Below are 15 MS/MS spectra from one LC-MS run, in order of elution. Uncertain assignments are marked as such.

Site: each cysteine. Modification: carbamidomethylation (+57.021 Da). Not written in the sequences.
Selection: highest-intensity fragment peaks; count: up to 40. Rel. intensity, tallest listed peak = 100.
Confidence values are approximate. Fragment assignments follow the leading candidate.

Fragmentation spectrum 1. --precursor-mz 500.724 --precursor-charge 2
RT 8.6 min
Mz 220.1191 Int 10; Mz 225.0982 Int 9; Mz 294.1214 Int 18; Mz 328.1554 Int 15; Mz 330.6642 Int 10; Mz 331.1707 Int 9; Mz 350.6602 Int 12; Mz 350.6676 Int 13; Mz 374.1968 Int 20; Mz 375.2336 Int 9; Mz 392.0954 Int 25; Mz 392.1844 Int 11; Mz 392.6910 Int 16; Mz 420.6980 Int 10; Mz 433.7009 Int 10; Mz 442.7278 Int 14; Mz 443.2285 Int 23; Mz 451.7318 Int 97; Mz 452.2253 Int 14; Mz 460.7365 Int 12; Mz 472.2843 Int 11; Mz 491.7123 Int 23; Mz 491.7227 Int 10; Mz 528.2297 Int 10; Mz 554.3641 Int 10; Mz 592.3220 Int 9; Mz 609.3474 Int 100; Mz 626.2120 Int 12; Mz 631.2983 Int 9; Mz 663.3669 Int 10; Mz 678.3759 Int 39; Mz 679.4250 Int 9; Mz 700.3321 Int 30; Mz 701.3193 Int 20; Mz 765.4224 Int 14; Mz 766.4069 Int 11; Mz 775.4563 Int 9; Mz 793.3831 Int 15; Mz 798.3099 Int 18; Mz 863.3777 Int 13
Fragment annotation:
mz,ion
225.0982,b2
294.1214,b3-H3PO4
375.2336,y3
392.0954,b3
451.7318,prec-H3PO4^2+
491.7123,prec-H2O^2+
528.2297,b5-H3PO4
592.3220,y5-NH3
609.3474,y5
626.2120,b5
678.3759,y6-H3PO4
863.3777,y7
Top hit: HSS[Phospho]PHISR
Assignment confidence: firm, 98%

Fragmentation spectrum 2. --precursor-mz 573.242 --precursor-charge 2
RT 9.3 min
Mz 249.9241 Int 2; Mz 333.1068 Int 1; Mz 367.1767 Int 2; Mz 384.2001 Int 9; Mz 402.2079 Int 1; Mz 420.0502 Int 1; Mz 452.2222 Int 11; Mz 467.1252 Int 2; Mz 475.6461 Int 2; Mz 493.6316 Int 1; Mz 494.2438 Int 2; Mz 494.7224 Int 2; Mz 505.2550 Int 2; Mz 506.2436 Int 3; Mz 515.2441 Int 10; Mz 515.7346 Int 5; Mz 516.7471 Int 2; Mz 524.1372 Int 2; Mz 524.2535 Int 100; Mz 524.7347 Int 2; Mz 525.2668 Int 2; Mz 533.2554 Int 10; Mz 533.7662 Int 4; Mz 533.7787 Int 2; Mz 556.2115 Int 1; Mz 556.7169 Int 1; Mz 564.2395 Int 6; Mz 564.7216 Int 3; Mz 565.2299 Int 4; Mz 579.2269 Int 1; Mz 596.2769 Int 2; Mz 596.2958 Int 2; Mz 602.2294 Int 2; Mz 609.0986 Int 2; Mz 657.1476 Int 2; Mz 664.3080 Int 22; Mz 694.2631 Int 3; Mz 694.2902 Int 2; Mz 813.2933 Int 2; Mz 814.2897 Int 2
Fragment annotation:
mz,ion
384.2001,b4-H3PO4
452.2222,y3
524.2535,prec-H3PO4^2+
564.2395,prec-H2O^2+
564.7216,prec-NH3^2+
579.2269,b5
596.2769,b6-H3PO4
664.3080,y5
694.2631,b6
813.2933,y6-H2O
814.2897,y6-NH3
Top hit: RSAS[Phospho]PDYNR
Assignment confidence: good, 85%
Alternative assignments: RS[Phospho]ASPDYNR [speculative, 5%]
Too few site-determining ions to place the modification firmly.

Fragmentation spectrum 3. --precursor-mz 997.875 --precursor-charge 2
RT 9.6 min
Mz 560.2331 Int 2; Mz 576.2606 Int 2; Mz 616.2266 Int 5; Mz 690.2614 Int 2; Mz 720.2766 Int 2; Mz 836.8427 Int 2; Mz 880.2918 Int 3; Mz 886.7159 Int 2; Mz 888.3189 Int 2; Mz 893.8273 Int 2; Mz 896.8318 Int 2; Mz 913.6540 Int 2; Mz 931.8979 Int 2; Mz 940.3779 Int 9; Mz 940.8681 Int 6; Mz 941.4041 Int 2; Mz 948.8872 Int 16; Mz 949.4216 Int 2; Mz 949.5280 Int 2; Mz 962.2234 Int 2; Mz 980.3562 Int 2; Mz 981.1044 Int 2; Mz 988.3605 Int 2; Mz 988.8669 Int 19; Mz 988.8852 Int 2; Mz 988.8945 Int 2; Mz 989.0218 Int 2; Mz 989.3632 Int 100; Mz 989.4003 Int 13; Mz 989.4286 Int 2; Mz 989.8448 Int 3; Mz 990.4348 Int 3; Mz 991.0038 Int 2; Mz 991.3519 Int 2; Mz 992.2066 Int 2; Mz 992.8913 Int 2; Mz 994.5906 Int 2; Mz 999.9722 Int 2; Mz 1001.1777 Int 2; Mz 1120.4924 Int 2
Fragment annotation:
mz,ion
560.2331,b10-H2O^2+
576.2606,y5
616.2266,b6
690.2614,y11^2+
948.8872,prec-H3PO4^2+
988.8669,prec-H2O^2+
989.3632,prec-NH3^2+
Top hit: QNGSNDSDRYS[Phospho]DNEEGK
Assignment confidence: speculative, 20%
Alternative assignments: QNGSNDS[Phospho]DRYSDNEEGK [speculative, 20%]; QNGSNDSDRY[Phospho]SDNEEGK [speculative, 20%]; something unlisted [tentative, 40%]
Too few site-determining ions to place the modification firmly.

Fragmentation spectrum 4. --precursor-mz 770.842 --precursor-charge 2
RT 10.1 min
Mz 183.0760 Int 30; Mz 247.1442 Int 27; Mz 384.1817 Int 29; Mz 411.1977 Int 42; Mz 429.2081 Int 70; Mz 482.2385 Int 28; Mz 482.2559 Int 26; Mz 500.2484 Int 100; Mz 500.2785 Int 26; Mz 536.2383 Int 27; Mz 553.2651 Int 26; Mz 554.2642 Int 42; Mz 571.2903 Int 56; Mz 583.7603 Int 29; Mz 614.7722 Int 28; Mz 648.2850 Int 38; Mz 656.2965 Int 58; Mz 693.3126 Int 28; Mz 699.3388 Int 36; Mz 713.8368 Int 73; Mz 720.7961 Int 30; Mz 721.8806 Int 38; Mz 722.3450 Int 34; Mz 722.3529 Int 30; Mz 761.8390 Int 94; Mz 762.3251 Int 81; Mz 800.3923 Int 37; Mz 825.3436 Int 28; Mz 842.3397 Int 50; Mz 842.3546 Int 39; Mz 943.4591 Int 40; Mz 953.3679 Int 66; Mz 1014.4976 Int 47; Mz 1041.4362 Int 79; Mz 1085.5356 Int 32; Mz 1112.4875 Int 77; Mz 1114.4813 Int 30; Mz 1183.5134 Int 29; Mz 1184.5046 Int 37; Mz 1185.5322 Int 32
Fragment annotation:
mz,ion
411.1977,b5-H2O
429.2081,b5
482.2385,b6-H2O
500.2484,b6
553.2651,b7-H2O
554.2642,b7-NH3
571.2903,b7
656.2965,y13^2+
699.3388,b8
761.8390,prec-H2O^2+
762.3251,prec-NH3^2+
800.3923,b9
842.3397,y8
943.4591,y10-H3PO4
953.3679,y9-NH3
1014.4976,y11-H3PO4
1041.4362,y10
1085.5356,y12-H3PO4
1112.4875,y11
1183.5134,y12
Top hit: SAAQAAAQTNS[Phospho]NAAGK
Assignment confidence: fair, 75%
Alternative assignments: SAAQAAAQT[Phospho]NSNAAGK [speculative, 10%]
Too few site-determining ions to place the modification firmly.

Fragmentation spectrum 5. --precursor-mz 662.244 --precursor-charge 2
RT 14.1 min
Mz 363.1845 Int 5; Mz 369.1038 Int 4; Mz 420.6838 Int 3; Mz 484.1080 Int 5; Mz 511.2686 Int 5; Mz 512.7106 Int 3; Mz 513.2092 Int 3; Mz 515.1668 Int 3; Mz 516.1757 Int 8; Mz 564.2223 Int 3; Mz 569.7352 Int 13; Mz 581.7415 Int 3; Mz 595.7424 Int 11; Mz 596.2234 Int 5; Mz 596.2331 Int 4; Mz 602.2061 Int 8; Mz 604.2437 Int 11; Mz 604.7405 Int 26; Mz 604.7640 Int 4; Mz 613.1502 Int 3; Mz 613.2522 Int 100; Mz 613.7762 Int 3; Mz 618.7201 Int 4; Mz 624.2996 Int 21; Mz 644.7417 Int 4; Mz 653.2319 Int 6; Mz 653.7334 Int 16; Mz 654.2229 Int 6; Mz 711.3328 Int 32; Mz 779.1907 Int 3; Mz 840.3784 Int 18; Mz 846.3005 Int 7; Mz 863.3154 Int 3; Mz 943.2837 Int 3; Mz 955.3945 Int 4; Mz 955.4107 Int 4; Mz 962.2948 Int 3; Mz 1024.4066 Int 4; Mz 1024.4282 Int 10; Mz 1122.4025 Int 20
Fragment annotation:
mz,ion
363.1845,y3
420.6838,y7^2+
484.1080,b4
512.7106,y9-H3PO4^2+
513.2092,y9-H3PO4^2+ isotope
515.1668,b5-H3PO4
569.7352,y10-H3PO4^2+
602.2061,b6-H3PO4
613.1502,b5
613.2522,prec-H3PO4^2+
618.7201,y10^2+
624.2996,y5
653.2319,prec-H2O^2+
653.7334,prec-NH3^2+
711.3328,y6
840.3784,y7
863.3154,b8-H3PO4
943.2837,b8-H2O
955.3945,y8
1024.4282,y9-H3PO4
1122.4025,y9
Top hit: SNS[Phospho]DESNFSEK
Assignment confidence: firm, 99%

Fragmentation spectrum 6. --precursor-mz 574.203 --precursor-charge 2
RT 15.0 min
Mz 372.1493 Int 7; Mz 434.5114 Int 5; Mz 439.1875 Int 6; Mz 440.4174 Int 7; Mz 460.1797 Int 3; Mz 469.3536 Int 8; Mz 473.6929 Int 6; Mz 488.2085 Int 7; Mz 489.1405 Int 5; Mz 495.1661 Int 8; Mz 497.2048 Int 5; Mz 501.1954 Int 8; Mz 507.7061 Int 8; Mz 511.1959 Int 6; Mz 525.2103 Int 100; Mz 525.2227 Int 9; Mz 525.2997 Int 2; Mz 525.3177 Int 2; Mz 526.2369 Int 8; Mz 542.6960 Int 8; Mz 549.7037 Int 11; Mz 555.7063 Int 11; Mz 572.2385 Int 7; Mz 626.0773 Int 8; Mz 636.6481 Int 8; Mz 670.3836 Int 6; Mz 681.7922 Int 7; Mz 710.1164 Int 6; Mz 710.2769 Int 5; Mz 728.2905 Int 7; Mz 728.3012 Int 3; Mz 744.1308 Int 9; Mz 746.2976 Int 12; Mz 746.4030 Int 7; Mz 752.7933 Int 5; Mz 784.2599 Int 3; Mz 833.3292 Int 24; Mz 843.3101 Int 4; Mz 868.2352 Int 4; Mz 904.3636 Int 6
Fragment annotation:
mz,ion
372.1493,y3
489.1405,b4
501.1954,y4
525.2103,prec-H3PO4^2+
572.2385,y5
728.2905,y7-H2O
746.2976,y7
833.3292,y8
Top hit: S[Phospho]FSSSAEEHS
Assignment confidence: firm, 99%

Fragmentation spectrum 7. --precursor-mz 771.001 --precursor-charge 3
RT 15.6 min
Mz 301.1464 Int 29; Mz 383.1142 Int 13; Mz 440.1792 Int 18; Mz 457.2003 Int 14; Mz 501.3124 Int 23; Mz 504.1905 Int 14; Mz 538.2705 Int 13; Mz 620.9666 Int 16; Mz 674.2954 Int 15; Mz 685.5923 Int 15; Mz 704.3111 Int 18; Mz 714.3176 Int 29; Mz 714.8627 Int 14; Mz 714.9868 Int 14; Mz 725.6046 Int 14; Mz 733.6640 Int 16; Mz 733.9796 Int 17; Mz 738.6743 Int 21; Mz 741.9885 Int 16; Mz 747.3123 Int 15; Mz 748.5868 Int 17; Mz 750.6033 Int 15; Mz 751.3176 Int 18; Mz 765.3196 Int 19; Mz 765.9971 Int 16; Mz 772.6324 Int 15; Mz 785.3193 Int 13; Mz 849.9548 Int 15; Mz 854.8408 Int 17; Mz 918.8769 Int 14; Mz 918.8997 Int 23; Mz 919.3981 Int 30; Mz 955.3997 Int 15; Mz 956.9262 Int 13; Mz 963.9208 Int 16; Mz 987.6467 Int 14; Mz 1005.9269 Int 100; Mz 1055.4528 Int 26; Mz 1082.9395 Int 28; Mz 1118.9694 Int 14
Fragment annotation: no ion series assigned
Top hit: no confident match

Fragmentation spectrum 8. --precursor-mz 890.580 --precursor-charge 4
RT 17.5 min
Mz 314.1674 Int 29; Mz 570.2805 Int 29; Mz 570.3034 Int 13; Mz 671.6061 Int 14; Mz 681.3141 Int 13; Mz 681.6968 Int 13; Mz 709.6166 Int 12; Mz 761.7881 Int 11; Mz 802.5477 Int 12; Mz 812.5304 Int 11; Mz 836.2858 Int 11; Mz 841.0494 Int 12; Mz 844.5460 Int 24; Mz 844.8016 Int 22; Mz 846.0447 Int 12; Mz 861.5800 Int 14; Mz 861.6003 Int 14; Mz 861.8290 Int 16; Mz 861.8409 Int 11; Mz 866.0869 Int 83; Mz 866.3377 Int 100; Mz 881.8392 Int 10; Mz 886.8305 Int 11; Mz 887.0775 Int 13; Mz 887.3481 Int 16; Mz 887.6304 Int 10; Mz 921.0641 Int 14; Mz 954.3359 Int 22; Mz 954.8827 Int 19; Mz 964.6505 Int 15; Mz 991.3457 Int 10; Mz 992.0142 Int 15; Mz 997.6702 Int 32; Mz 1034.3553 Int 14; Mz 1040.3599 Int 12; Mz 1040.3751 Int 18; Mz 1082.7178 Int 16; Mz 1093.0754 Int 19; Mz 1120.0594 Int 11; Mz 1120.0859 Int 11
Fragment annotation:
mz,ion
314.1674,b3
570.2805,b5
681.3141,b6-H2O
761.7881,y13^2+
844.5460,y28^4+
844.8016,y28^4+ isotope
866.0869,prec-H3PO4^4+
866.3377,prec-H3PO4^4+ isotope
881.8392,y15-NH3^2+
887.6304,y22^3+
954.3359,y24^3+
954.8827,y16^2+
1082.7178,y27^3+
Top hit: ALEQQEAES[Phospho]DSS[Phospho]DTEEKDDDDDDEEDVGKR
Assignment confidence: speculative, 15%
Alternative assignments: ALEQQEAESDS[Phospho]S[Phospho]DTEEKDDDDDDEEDVGKR [speculative, 15%]; ALEQQEAES[Phospho]DS[Phospho]SDTEEKDDDDDDEEDVGKR [speculative, 15%]; ALEQQEAES[Phospho]DSSDT[Phospho]EEKDDDDDDEEDVGKR [speculative, 5%]; something unlisted [tentative, 50%]
Too few site-determining ions to place the modification firmly.

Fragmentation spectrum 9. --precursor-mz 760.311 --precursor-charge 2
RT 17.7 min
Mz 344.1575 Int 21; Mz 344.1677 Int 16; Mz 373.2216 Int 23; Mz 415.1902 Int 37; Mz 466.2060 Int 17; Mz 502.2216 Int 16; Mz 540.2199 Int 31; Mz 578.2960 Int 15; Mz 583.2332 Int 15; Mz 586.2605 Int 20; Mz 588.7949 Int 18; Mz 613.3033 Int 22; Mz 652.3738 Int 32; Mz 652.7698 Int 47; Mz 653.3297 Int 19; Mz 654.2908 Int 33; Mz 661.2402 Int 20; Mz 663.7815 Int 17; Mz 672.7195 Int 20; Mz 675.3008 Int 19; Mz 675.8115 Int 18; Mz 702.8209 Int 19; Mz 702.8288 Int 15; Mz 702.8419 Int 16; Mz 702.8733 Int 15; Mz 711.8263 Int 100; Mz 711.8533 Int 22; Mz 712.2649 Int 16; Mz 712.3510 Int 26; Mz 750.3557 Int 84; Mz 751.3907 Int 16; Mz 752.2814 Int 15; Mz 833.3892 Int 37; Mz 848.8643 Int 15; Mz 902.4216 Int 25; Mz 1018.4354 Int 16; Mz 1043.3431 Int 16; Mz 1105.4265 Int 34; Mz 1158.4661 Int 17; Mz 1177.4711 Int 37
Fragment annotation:
mz,ion
344.1575,b4
373.2216,y3
415.1902,b5
502.2216,b6
540.2199,y4
652.3738,y6-H3PO4
652.7698,y11^2+
750.3557,y6
833.3892,y7-H3PO4
1105.4265,y9
1158.4661,y10-H2O
Top hit: SGAQASST[Phospho]PLS[Phospho]PTR
Assignment confidence: tentative, 55%
Alternative assignments: SGAQAS[Phospho]STPLS[Phospho]PTR [speculative, 25%]; SGAQASS[Phospho]TPLS[Phospho]PTR [speculative, 15%]
Too few site-determining ions to place the modification firmly.

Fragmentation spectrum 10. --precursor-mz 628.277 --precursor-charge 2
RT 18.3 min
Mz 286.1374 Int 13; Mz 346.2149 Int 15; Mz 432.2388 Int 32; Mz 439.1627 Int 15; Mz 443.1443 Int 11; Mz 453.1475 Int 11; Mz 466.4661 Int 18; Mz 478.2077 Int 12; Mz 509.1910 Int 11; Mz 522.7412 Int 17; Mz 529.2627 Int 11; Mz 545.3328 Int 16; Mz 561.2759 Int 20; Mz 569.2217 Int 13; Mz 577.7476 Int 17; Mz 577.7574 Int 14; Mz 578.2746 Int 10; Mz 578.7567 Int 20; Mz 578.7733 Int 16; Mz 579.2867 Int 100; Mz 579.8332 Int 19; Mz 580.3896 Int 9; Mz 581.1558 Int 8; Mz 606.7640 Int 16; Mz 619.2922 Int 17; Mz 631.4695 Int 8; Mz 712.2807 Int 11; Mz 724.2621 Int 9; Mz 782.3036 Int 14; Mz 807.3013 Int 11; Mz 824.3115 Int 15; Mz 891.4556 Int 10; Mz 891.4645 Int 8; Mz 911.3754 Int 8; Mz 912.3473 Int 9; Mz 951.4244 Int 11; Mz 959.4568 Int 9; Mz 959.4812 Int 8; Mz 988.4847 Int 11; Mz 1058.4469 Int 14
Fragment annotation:
mz,ion
286.1374,b3
432.2388,y4
545.3328,y5
577.7476,y10^2+
579.2867,prec-H3PO4^2+
824.3115,b7
959.4568,y9-H3PO4
Top hit: TPSS[Phospho]EEISPTK
Assignment confidence: fair, 70%
Alternative assignments: TPS[Phospho]SEEISPTK [speculative, 25%]
Too few site-determining ions to place the modification firmly.

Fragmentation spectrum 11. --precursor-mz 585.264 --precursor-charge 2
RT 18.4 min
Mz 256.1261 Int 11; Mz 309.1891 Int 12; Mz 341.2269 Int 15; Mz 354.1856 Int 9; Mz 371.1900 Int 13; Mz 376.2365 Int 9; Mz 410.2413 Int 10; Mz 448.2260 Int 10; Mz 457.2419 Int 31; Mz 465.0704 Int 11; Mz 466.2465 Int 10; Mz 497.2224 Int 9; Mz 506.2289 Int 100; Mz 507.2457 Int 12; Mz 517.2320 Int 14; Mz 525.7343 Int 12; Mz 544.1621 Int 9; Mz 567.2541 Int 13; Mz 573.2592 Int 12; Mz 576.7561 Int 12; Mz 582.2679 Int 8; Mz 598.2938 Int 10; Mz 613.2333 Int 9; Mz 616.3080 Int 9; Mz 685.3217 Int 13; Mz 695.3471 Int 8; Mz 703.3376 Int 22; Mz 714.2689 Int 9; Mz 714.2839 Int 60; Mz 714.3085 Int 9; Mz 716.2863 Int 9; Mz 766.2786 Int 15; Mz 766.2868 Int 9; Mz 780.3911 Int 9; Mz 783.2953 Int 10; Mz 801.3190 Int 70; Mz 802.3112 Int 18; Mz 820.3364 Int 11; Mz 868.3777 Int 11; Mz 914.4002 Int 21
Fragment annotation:
mz,ion
256.1261,b3
457.2419,y9-H3PO4^2+
497.2224,y9-H2O^2+
506.2289,y9^2+
525.7343,y10-H2O^2+
576.7561,prec-NH3^2+
613.2333,y5
616.3080,y6-H3PO4
703.3376,y7-H3PO4
714.2839,y6
783.2953,y7-H2O
801.3190,y7
914.4002,y8
Top hit: TGPLSTSS[Phospho]PSR
Assignment confidence: fair, 65%
Alternative assignments: TGPLSTSSPS[Phospho]R [speculative, 20%]; TGPLSTS[Phospho]SPSR [speculative, 10%]
Too few site-determining ions to place the modification firmly.

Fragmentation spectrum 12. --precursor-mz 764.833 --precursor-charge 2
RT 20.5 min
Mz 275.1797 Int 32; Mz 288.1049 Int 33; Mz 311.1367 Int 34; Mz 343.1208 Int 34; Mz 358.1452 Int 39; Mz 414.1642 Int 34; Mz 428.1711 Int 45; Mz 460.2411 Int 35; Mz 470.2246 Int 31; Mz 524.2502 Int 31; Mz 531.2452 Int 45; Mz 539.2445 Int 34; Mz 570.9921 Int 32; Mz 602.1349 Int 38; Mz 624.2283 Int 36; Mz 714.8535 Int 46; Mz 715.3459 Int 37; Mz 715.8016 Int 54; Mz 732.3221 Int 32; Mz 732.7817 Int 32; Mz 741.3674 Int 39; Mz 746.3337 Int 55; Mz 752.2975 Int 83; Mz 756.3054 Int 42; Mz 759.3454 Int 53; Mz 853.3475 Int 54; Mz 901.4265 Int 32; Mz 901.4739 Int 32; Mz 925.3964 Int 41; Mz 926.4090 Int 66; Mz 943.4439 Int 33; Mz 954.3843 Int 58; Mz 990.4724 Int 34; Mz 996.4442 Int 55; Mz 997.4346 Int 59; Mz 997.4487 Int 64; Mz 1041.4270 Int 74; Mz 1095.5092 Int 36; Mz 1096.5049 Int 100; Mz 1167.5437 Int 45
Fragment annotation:
mz,ion
470.2246,b5-H2O
752.2975,y6
756.3054,prec-NH3^2+
759.3454,b8-H2O
853.3475,y7
943.4439,b10-H2O
954.3843,y8
1041.4270,y9
Top hit: DTASLSTTPSES[Phospho]PR
Assignment confidence: fair, 70%
Alternative assignments: DTASLSTTPS[Phospho]ESPR [speculative, 20%]
Too few site-determining ions to place the modification firmly.

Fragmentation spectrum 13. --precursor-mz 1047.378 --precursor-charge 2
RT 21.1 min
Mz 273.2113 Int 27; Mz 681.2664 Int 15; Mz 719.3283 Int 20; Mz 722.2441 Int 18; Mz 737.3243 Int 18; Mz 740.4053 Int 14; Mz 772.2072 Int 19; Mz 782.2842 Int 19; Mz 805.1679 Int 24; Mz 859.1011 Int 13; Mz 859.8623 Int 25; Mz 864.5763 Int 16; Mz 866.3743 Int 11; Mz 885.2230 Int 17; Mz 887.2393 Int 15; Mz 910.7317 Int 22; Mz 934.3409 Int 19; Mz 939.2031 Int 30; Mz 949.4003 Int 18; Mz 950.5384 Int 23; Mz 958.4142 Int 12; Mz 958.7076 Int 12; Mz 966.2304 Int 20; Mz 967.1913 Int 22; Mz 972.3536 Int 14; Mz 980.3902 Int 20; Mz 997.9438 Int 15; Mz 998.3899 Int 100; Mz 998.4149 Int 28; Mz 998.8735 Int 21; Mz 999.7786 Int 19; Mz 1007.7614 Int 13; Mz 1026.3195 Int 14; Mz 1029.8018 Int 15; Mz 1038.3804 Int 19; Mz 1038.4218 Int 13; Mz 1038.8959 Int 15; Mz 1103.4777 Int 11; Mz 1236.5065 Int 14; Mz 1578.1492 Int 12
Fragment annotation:
mz,ion
719.3283,y6-H2O
737.3243,y6
866.3743,y7
934.3409,y16-H3PO4^2+
998.3899,prec-H3PO4^2+
1038.3804,prec-H2O^2+
Top hit: KSS[Phospho]ADTEFS[Phospho]DECTTAER
Assignment confidence: speculative, 15%
Alternative assignments: KSSADT[Phospho]EFS[Phospho]DECTTAER [speculative, 10%]; KS[Phospho]SADTEFS[Phospho]DECTTAER [speculative, 10%]; KS[Phospho]S[Phospho]ADTEFSDECTTAER [speculative, 10%]; something unlisted [tentative, 55%]
Too few site-determining ions to place the modification firmly.

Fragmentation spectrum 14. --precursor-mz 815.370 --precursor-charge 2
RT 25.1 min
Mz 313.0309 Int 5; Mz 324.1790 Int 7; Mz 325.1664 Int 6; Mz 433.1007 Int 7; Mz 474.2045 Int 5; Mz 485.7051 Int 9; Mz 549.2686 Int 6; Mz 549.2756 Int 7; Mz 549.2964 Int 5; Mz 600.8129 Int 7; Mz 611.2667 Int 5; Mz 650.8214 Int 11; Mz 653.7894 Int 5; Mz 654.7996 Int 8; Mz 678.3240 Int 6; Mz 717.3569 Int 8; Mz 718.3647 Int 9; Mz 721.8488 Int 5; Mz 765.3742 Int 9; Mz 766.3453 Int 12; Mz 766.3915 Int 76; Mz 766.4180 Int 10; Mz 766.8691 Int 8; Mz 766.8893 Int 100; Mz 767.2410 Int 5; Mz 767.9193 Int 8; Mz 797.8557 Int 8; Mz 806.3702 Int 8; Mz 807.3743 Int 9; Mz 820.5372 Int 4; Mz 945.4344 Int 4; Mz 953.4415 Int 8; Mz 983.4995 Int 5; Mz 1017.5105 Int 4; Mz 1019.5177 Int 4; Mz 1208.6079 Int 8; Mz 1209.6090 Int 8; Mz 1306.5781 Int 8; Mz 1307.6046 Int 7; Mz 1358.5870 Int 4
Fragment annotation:
mz,ion
549.2756,b5
611.2667,y5
653.7894,y11^2+
678.3240,b6
766.3915,prec-H3PO4^2+
766.8893,prec-H3PO4^2+ isotope
806.3702,prec-H2O^2+
983.4995,y9-H3PO4
1019.5177,b9
1208.6079,y11-H3PO4
1209.6090,y11-H3PO4 isotope
1306.5781,y11
1358.5870,b12
Top hit: VSHPQEPMLTAS[Phospho]PR
Assignment confidence: fair, 80%
Alternative assignments: VSHPQEPMLT[Phospho]ASPR [speculative, 10%]
Too few site-determining ions to place the modification firmly.

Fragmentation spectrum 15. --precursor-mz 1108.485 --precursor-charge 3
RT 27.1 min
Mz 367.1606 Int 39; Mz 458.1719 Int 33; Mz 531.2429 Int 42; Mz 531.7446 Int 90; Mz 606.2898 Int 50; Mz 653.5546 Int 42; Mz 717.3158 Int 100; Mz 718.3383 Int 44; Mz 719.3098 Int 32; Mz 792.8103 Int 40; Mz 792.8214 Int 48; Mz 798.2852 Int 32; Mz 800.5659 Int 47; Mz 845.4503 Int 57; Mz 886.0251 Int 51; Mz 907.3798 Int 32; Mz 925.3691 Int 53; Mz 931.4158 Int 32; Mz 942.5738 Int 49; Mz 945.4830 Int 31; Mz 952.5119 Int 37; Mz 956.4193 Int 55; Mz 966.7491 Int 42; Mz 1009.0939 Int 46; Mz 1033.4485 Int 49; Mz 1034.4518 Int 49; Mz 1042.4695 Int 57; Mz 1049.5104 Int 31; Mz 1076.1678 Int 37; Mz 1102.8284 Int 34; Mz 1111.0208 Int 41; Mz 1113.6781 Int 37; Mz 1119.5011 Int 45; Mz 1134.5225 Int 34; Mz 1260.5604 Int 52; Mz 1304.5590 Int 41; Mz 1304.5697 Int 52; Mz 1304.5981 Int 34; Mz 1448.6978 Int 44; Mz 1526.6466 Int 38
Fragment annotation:
mz,ion
531.2429,y9^2+
717.3158,b6
1102.8284,prec-NH3^3+
Top hit: SIVECQPDASATPGVGTADS[Phospho]PAAPTDSRDDQK
Assignment confidence: speculative, 35%
Alternative assignments: SIVECQPDASATPGVGTADSPAAPTDS[Phospho]RDDQK [speculative, 5%]; something unlisted [tentative, 60%]
Too few site-determining ions to place the modification firmly.

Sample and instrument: The sample was sourced from Homo sapiens. Sample details: strain: HEK293T; material: cell lysate; extract: TiO2 phosphopeptide enrichment; genotype: GFP only (control). Digestion: trypsin.